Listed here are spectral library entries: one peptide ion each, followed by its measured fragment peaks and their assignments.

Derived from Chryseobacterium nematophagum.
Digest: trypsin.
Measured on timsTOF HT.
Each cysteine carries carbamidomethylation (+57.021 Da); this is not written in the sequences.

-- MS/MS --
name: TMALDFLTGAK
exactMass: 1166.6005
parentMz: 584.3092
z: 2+
| m/z | relative abundance | label |
| :--- | :--- | :--- |
| 171.092 | 0.011 |  |
| 205.103 | 0.011 | a2 |
| 233.097 | 0.045 | b2 |
| 275.174 | 0.022 | y3 |
| 304.132 | 0.055 | b3 |
| 376.220 | 0.095 | y4 |
| 389.163 | 0.010 |  |
| 399.183 | 0.010 |  |
| 417.217 | 0.011 | b4 |
| 420.237 | 0.011 |  |
| 445.207 | 0.016 |  |
| 462.271 | 0.014 |  |
| 471.299 | 0.011 | y5-H2O |
| 472.288 | 0.023 |  |
| 489.273 | 0.011 | internal LDFL |
| 489.284 | 0.011 |  |
| 489.299 | 0.035 | y5 |
| 489.310 | 0.052 |  |
| 532.243 | 0.013 | b5 |
| 533.788 | 0.020 | y10++ |
| 548.269 | 0.022 |  |
| 550.214 | 0.012 |  |
| 560.299 | 0.014 |  |
| 560.310 | 0.013 |  |
| 561.307 | 0.020 |  |
| 575.806 | 0.012 |  |
| 578.266 | 0.023 |  |
| 581.795 | 0.015 |  |
| 587.283 | 0.029 |  |
| 592.287 | 0.012 |  |
| 600.352 | 0.012 |  |
| 616.350 | 0.013 |  |
| 629.327 | 0.011 |  |
| 636.352 | 0.028 |  |
| 636.370 | 0.162 | y6 |
| 652.314 | 0.015 |  |
| 652.324 | 0.010 |  |
| 676.335 | 0.024 |  |
| 687.309 | 0.010 |  |
| 700.370 | 0.022 |  |
| 718.296 | 0.012 |  |
| 751.400 | 0.395 | y7 |
| 751.433 | 0.014 |  |
| 755.431 | 0.018 |  |
| 760.423 | 0.016 |  |
| 770.396 | 0.029 |  |
| 789.415 | 0.019 |  |
| 792.396 | 0.021 | b7 |
| 792.402 | 0.014 |  |
| 823.378 | 0.012 |  |
| 864.485 | 0.336 | y8 |
| 917.506 | 0.034 | y9-H2O |
| 935.521 | 1.000 | y9 |
| 936.470 | 0.013 |  |
| 1021.523 | 0.013 | b10 |
| 1066.550 | 0.013 |  |
| 1066.569 | 0.024 | y10 |
| 1153.580 | 0.030 |  |
| 1168.635 | 0.032 |  |
Conf.: near certain